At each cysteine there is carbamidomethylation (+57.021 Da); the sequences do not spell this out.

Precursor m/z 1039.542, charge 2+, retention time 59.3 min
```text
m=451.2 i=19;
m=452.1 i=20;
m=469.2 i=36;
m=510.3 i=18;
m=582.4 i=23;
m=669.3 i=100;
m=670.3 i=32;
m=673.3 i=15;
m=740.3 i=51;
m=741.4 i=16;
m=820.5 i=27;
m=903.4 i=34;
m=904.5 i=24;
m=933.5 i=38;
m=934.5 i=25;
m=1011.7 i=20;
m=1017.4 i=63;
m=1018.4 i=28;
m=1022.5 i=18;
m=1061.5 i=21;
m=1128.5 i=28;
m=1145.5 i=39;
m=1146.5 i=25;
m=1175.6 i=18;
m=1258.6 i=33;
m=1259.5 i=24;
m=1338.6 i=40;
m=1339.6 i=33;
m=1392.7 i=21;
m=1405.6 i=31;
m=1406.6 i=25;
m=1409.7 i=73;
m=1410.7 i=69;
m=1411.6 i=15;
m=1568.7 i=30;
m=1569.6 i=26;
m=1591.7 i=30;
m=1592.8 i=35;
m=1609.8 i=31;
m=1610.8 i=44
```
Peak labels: 469.2 y4+, 582.4 y5+ +L, 669.3 y6+ +S, 740.3 y7+ +A, 903.4 y8+ +Y, 1017.4 y9+ +N, 1145.5 y10+ +Q, 1258.6 y11+ +L, 1405.6 y12+ +F, 1568.7 y13+ +Y, 510.3 b5+, 673.3 b6+ +Y, 820.5 b7+ +F, 933.5 b8+ +L, 1061.5 b9+ +Q, 1175.6 b10+ +N, 1338.6 b11+ +Y, 1409.7 b12+ +A, 1609.8 b14+ +SL, 451.2 y4-H2O+, 452.1 y4-NH3+, 1128.5 y10-NH3+, 1392.7 b12-NH3+, 1592.8 b14-NH3+, 670.3 y6+ M+1, 741.4 y7+ M+1, 904.5 y8+ M+1, 934.5 b8+ M+1, 1018.4 y9+ M+1, 1146.5 y10+ M+1, 1259.5 y11+ M+1, 1339.6 b11+ M+1, 1406.6 y12+ M+1, 1410.7 b12+ M+1, 1569.6 y13+ M+1
Putative IDs:
1) SPLIVYFLQNYASLQQHG (confidence 99%)
Mods: none; Molecular formula: C97H144N24O27; Bond coverage: 10 of 17; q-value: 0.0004; Measured neutral mass: 2077.069 Da; Order not shown by the fragments: S1-V5, Q15-G18

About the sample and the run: Experimental condition: run type: standard; material: synthetic tryptic peptide pool. Fragmentation by CID; spectra measured on Orbitrap Fusion ETD. The fragment scans are low resolution (about ±0.5 m/z). No biological sample was used; the peptides were synthesised.